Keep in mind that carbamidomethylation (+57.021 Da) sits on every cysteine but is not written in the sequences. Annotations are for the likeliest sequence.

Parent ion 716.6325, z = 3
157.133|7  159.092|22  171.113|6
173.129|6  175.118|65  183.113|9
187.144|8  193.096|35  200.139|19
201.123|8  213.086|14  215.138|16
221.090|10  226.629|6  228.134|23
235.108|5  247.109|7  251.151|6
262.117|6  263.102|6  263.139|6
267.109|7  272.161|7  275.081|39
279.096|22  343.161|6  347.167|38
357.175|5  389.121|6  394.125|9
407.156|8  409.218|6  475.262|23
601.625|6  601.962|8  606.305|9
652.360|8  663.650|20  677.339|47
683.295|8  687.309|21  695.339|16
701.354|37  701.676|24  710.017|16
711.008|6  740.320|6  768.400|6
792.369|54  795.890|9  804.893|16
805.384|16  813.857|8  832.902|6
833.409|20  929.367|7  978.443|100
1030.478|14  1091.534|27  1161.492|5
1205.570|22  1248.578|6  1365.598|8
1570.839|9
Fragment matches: y1 175.118 | y3 347.167 | y4 475.262 | y5 606.305 | y6 677.339 | y7 792.369 | y8 978.443 | y9 1091.534 | y10 1205.570 | y11 1365.598 | y11²⁺ 683.295 | y12²⁺ 740.320 | y13²⁺ 813.857 | b4 407.156 | GY-CO internal 193.096 | NI-CO internal 200.139 | GY internal 221.090 | NI internal 228.134 | DF-CO internal 235.108 | FN internal 262.117 | DF internal 263.102 | NC internal 275.081 | YD internal 279.096 | NCN internal 389.121 | YDD internal 394.125 | immonium W 159.092
Peptide: AGYDDFNCNIWDAMKGDR
Match confidence: near certain
Formula: C91H130N26O31S2; Calculated mass: 2146.8837 Da; Precursor mass error: -3.7 ppm; Bond coverage: 13 of 17; From protein: Guanine nucleotide-binding protein G(I)/G(S)/G(T) subunit beta-2 (GNB2, P62879); Observed mass: 2146.876 Da

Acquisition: Organism(s): Homo sapiens. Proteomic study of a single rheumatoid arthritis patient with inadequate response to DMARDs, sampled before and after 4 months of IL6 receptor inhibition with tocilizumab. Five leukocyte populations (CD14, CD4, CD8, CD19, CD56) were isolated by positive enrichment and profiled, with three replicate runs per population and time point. Experimental condition: clinical group: rheumatoid arthritis; material: CD14+ monocytes; treatment: tocilizumab; time: 4 months; method: LC-MS/MS Q Exactive. Peptides were fragmented with HCD.